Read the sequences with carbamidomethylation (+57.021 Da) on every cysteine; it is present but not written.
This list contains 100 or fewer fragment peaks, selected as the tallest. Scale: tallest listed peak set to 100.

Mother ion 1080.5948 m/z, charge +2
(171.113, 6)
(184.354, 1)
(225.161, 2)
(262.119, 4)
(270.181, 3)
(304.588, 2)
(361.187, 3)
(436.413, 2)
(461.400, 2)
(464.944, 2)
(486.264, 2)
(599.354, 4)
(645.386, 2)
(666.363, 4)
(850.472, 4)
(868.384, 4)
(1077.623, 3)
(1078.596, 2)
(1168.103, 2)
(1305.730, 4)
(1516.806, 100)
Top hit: VAVFNLPDLNNLAITNYIR
Match probability: 90%
Mods: none
Molecular formula: C99H158N26O28
Calculated monoisotopic mass: 2159.1739 Da
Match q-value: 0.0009
Protein match: CagA (cagA, Q8KZI1)
Protein positions: 534-552
Observed mass: 2159.175 Da
Stretches of unproven order: V1-A2, F4-L6, P7-N10, N11-L12, A13-I14, T15-R19
Peak assignments: 171.113 -> b2+; 262.119 -> FN internal; 270.181 -> b3+; 361.187 -> VFN internal; 666.363 -> y5+; 850.472 -> y7+; 1077.623 -> y9+; 1516.806 -> y13+

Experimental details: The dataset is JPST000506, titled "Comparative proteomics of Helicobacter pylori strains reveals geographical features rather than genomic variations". Conditions of this sample: organism: Helicobacter pylori. Proteins were cut into peptides with trypsin.